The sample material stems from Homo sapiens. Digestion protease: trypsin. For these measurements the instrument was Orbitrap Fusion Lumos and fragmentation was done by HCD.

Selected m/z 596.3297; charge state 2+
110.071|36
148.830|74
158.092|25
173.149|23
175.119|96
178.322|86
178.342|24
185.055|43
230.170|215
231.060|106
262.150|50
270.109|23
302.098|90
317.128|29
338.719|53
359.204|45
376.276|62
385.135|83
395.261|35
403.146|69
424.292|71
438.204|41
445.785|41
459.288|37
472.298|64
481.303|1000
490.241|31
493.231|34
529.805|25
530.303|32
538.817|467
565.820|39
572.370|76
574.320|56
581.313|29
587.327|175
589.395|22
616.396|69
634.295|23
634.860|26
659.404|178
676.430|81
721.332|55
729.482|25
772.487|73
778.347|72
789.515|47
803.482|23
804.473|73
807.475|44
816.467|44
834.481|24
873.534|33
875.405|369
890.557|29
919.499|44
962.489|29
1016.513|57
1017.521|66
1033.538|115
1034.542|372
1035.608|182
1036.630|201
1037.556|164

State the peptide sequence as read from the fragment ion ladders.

The precursor ion at m/z 596.3297 carries charge 2+, so its neutral mass is 1190.645 Da.

The y ladder begins at 19.018 (water plus a proton) and is read from the C-terminus:
y1 175.119: +156.101 = R
y3 589.395: +414.276 = possibly G + K(+229.16)
y4 676.430: +87.035 = S
y5 789.515: +113.085 = L/I
y6 890.557: +101.042 = T
Taking the last y ion from MH+ leaves 301.10 = possibly D + W

Starting from a proton (1.007), the b series reads from the N-terminus:
b2 231.060: +230.053 = perhaps D + D
b3 302.098: +71.038 = A
b4 403.146: +101.048 = T

Putting the steps together: [gap 230.053]ATLS[gap 414.276]R. This is not a full sequence. I and L are not distinguished.

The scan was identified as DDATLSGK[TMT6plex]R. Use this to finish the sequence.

Gap 230.053 -> DD (230.054)
Gap 414.276 -> GK[TMT6plex] (414.279)
The peptide's calculated mass is 1190.646 Da.

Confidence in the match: 99%
Assigned peaks:
m/z 175.119: y1+
m/z 589.395: y3+
m/z 676.430: y4+
m/z 338.719: y4++
m/z 789.515: y5+
m/z 395.261: y5++
m/z 890.557: y6+
m/z 445.785: y6++
m/z 481.303: y7++
m/z 538.817: y8++
m/z 231.060: b2+
m/z 302.098: b3+
m/z 403.146: b4+
m/z 158.092: y1-NH3+
m/z 572.370: y3-NH3+
m/z 659.404: y4-NH3+
m/z 772.487: y5-NH3+
m/z 873.534: y6-NH3+
m/z 472.298: y7-H2O++
m/z 530.303: y8-NH3++
m/z 385.135: b4-H2O+
m/z 587.327: precursor-H2O++
m/z 230.170: whole tag